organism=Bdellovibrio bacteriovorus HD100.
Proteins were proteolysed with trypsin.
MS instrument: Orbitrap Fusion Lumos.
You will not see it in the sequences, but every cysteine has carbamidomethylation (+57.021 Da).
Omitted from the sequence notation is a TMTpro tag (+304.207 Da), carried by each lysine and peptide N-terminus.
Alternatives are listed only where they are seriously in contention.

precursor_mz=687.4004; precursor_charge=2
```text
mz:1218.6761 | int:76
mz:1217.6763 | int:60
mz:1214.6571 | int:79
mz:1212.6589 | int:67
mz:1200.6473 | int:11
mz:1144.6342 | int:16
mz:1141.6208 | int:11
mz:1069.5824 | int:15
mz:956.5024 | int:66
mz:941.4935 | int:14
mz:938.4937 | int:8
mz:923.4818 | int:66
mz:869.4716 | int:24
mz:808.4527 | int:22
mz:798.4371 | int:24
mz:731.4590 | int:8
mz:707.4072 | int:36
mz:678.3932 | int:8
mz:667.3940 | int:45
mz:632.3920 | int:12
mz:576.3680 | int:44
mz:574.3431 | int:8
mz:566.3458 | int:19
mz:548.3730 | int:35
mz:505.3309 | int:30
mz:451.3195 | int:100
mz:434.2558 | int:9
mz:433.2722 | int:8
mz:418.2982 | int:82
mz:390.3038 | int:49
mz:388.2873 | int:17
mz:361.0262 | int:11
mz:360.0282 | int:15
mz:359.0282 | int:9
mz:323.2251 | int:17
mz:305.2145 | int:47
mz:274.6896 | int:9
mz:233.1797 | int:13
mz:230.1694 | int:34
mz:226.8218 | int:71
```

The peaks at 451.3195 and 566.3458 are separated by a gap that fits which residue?
Between the peaks lies a gap of 115.0263, matching aspartate (D), for which the residue mass is 115.0269.

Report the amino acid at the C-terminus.
It is lysine (K).

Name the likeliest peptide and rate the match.
ISAMTDK
Estimated probability: 99%

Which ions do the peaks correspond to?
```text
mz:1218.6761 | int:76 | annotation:?
mz:1217.6763 | int:60 | annotation:?
mz:1214.6571 | int:79 | annotation:?
mz:1212.6589 | int:67 | annotation:?
mz:1200.6473 | int:11 | annotation:?
mz:1144.6342 | int:16 | annotation:?
mz:1141.6208 | int:11 | annotation:?
mz:1069.5824 | int:15 | annotation:?
mz:956.5024 | int:66 | annotation:y_6
mz:941.4935 | int:14 | annotation:?
mz:938.4937 | int:8 | annotation:y_6-H2O
mz:923.4818 | int:66 | annotation:b_6
mz:869.4716 | int:24 | annotation:y_5
mz:808.4527 | int:22 | annotation:b_5
mz:798.4371 | int:24 | annotation:y_4
mz:731.4590 | int:8 | annotation:?
mz:707.4072 | int:36 | annotation:b_4
mz:678.3932 | int:8 | annotation:prec-H2O++
mz:667.3940 | int:45 | annotation:y_3
mz:632.3920 | int:12 | annotation:?
mz:576.3680 | int:44 | annotation:b_3
mz:574.3431 | int:8 | annotation:?
mz:566.3458 | int:19 | annotation:y_2
mz:548.3730 | int:35 | annotation:a_3
mz:505.3309 | int:30 | annotation:b_2
mz:451.3195 | int:100 | annotation:y_1
mz:434.2558 | int:9 | annotation:?
mz:433.2722 | int:8 | annotation:?
mz:418.2982 | int:82 | annotation:b_1
mz:390.3038 | int:49 | annotation:a_1
mz:388.2873 | int:17 | annotation:?
mz:361.0262 | int:11 | annotation:?
mz:360.0282 | int:15 | annotation:?
mz:359.0282 | int:9 | annotation:?
mz:323.2251 | int:17 | annotation:?
mz:305.2145 | int:47 | annotation:tag ion
mz:274.6896 | int:9 | annotation:?
mz:233.1797 | int:13 | annotation:?
mz:230.1694 | int:34 | annotation:?
mz:226.8218 | int:71 | annotation:?
```